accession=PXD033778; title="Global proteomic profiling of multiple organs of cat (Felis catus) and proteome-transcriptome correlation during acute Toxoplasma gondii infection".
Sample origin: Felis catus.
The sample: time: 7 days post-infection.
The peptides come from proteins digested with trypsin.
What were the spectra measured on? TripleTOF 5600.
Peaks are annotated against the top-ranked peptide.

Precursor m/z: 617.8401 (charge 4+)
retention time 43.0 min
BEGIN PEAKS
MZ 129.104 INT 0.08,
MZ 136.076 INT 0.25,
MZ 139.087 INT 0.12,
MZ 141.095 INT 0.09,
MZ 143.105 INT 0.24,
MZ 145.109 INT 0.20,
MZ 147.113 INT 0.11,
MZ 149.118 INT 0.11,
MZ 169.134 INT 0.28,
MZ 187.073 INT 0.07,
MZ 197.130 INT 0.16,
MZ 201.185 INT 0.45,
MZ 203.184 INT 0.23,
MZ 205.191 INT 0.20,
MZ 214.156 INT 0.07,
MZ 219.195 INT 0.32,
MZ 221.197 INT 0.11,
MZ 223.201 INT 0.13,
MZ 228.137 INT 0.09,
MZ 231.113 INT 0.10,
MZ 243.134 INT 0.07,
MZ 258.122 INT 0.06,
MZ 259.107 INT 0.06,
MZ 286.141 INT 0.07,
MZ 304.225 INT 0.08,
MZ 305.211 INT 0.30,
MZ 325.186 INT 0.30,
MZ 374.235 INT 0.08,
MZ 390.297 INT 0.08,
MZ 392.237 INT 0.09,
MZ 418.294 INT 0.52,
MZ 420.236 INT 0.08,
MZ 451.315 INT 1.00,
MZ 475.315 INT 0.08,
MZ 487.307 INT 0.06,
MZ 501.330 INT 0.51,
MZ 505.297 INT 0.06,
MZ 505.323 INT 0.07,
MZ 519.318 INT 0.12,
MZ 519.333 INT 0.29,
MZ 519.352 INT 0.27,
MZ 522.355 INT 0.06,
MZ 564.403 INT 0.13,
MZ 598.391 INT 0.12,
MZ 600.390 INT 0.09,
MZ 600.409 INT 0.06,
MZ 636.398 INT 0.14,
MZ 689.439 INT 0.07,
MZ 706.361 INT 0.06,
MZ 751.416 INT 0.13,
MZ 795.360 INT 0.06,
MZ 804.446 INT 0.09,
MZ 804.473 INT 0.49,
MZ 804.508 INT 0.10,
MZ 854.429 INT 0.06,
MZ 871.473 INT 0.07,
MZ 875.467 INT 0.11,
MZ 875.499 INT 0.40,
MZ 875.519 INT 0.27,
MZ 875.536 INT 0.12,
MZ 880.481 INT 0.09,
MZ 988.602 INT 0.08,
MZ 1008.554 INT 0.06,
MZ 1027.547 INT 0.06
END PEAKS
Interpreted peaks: 451.315 = y1, 636.398 = y3, 751.416 = y4, 880.481 = y5, 1027.547 = y6, 418.294 = b1, 519.352 = b2, 689.439 = b4, 804.473 = b5, 875.519 = b6, 988.602 = b7, 501.330 = b2-H2O, 600.409 = b3-H2O, 390.297 = a1, 286.141 = internal VAD, 325.186 = internal PVQ, 305.211 = whole tag
Call: [+304.2054]-LTVADALEPVQFEDGQK[+304.2054], near certain, 99%
Mods: an iTRAQ 8-plex tag on the N-terminus and an iTRAQ 8-plex tag on K17 | Elemental formula: C96[13C]14H178N26[15N]2O35 | Theoretical neutral mass: 2467.3420 Da | Share of listed intensity explained: 42% | Backbone bonds with an ion: 11 of 16 | Protein: cAMP-dependent protein kinase type I-alpha regulatory subunit (PRKAR1A, A0ABI7X0D1) | Protein positions: 466-482 | Organism: Felis catus | Precursor neutral mass: 2467.331 Da | Order not fixed by the main ion series: V3-A4, E8-Q11, G15-Q16